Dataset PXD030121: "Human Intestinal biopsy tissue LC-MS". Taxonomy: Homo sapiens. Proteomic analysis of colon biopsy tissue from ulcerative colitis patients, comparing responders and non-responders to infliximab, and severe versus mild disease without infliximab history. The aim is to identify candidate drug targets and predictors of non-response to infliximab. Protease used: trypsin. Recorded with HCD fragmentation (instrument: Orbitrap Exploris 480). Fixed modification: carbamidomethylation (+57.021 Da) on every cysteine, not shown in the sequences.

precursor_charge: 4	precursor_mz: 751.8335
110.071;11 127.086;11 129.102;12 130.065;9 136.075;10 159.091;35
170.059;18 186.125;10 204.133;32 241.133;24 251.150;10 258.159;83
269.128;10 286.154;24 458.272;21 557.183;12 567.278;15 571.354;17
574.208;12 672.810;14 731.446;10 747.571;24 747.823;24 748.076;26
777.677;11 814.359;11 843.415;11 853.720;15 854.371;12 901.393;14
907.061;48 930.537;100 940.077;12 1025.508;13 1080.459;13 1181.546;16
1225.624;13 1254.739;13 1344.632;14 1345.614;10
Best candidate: WVCTQAVCHGTCSIYGSGHYITFDGK (90%)
Elemental formula: C131H190N36O40S3; Error: -1.8 ppm; Bonds covered: 9 of 25; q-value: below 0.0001; Protein match: Mucin-2 (MUC2, Q02817); Position in protein: 849-874; Organism: Homo sapiens; Observed mass: 3003.305 Da; Order not shown by the fragments: T4-V7, C8-I14, G16-H19, Y20-I21, T22-D24, G25-K26
Fragment ions:
  204.13 y2
  567.28 y5
  843.42 y7
  1181.55 y11
  1344.63 y12
  672.81 y12^2
  1080.46 y19^2
  853.72 y23^3
  907.06 y24^3
  940.08 y25^3
  286.15 b2
  129.10 y1-H2O
  186.13 y2-H2O
  258.16 a2
  747.57 parent-NH3^4
  110.07 imm. H
  136.08 imm. Y
  159.09 imm. W
  747.82 parent-NH3^4 M+1
  748.08 parent-NH3^4 M+2